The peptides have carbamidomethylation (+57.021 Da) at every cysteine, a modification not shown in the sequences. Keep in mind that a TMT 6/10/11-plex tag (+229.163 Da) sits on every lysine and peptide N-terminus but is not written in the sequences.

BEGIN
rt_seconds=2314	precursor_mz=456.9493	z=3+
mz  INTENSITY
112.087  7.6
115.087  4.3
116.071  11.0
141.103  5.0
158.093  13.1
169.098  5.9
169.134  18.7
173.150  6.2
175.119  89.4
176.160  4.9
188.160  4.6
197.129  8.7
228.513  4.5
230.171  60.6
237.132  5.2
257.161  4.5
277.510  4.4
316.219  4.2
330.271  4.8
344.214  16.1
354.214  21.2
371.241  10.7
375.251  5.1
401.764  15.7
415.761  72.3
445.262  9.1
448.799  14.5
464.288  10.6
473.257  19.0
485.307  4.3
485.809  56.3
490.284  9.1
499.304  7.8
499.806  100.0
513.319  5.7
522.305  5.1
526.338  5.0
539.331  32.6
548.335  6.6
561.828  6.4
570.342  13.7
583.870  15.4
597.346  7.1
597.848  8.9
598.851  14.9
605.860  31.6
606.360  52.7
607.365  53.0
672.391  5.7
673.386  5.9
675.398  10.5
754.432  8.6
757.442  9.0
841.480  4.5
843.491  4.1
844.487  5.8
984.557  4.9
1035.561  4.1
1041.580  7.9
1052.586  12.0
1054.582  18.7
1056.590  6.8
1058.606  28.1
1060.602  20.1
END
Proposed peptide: NEKPAPVR
ID confidence: 99%
Next best: none
Backbone bonds with an ion: 7 of 7 | Protein: Small ribosomal subunit protein uS19 (RPS15, Q01855) | Protein positions: 70-77 | Precursor neutral mass: 1367.826 Da
Matched peaks:
175.119	y1+ +R
371.241	y3+ +PV
539.331	y5+ +PA
448.799	y6++ +K
513.319	y7++ +E
344.214	b1+ +N
473.257	b2+ +E
415.761	b3++ +K
464.288	b4++ +P
499.806	b5++ +A
548.335	b6++ +P
158.093	y1-NH3+
257.161	y2-NH3+
354.214	y3-NH3+
522.305	y5-NH3+
316.219	a1+
445.262	a2+
141.103	int(PA-CO)
169.098	int(PA)
169.134	int(PV-CO)
197.129	int(PV)
112.087	imm. R-NH3
230.171	whole tag

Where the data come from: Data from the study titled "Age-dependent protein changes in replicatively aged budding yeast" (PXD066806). The biological material was derived from Saccharomyces cerevisiae. Sample conditions: strain: BY4743 (diploid); material: isolated nuclei. The peptides result from digestion with trypsin. Note that the instrument was Q Exactive.